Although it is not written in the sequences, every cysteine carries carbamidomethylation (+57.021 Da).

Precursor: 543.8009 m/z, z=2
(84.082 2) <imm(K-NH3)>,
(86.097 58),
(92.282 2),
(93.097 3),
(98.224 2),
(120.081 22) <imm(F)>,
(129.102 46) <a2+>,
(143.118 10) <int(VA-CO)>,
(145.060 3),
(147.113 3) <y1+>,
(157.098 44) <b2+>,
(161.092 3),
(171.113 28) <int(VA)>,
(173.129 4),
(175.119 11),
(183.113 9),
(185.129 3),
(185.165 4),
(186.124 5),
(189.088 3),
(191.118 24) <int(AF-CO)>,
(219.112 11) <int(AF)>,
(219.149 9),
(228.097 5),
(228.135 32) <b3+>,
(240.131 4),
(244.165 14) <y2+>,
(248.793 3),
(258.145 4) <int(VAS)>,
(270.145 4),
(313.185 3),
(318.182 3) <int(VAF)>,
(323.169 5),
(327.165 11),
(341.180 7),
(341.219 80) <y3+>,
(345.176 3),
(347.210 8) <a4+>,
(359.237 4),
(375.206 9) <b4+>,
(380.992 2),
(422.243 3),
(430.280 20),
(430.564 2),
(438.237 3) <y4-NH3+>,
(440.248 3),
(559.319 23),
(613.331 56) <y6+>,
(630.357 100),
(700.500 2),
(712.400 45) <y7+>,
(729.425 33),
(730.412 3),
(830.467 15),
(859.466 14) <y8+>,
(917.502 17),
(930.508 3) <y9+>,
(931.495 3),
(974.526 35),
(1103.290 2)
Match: GVAFVASNPPK [firm]
Modified residues: none
Elemental formula: C50H79N13O14
Mass error: +0.3 ppm
Backbone bonds with an ion: 7 of 10
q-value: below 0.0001
Protein: Malate dehydrogenase (BJF96_g5591, A0A2J8CJ05)
Residues: 325-335
Order taken from the database: G1-V2, A6-N8

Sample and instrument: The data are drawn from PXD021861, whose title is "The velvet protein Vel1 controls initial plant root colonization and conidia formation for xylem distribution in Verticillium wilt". The sample was taken from Verticillium dahliae JR2. Recorded for this sample: strain: JR2; material: mycelium; medium: potato dextrose medium; time: 72 h growth; extract: GFP-Trap affinity pull-down. Protein cleavage by trypsin. The instrument in this experiment was Q Exactive HF. The peak lists were processed by MaxQuant, which moves fragments of known charge to their 1+ m/z.